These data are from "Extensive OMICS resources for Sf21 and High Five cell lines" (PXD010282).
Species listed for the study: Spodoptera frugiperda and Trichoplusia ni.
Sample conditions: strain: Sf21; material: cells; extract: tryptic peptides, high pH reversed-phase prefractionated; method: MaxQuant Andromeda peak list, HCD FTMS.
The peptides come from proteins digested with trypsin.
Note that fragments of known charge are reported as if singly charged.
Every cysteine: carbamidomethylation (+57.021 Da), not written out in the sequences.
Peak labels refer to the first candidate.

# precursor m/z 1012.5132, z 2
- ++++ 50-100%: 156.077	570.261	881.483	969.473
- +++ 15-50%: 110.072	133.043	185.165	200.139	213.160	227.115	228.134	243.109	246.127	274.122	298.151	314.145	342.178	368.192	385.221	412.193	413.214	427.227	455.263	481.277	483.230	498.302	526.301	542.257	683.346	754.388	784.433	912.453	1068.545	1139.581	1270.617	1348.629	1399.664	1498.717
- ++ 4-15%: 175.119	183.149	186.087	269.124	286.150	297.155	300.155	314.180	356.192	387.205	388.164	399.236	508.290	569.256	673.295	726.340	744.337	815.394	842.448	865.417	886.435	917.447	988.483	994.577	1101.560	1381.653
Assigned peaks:
- 110.072: immonium H
- 156.077: y1
- 185.165: a2
- 186.087: int AN
- 213.160: b2
- 227.115: y2
- 228.134: int VAG
- 243.109: int AGGG
- 298.151: y3
- 300.155: int AVE
- 412.193: y4
- 455.263: b6
- 483.230: y5
- 498.302: a7
- 508.290: b7-H2O
- 526.301: b7
- 570.261: y6
- 683.346: y7
- 754.388: y8
- 865.417: y9-NH3
- 969.473: y10
- 1068.545: y11
- 1139.581: y12
- 1270.617: y13
- 1381.653: y14-H2O
- 1399.664: y14
- 1498.717: y15
Suggested sequence: LVAGGGAVEMAVSQALSANAAH
Confidence in the match: very strong
Share of listed intensity explained: 52%
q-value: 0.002
Source protein: T-complex protein 1 subunit gamma (LOC118274007, A0A2H1VVJ7)
Protein's organism: Spodoptera frugiperda
Precursor neutral mass: 2023.012 Da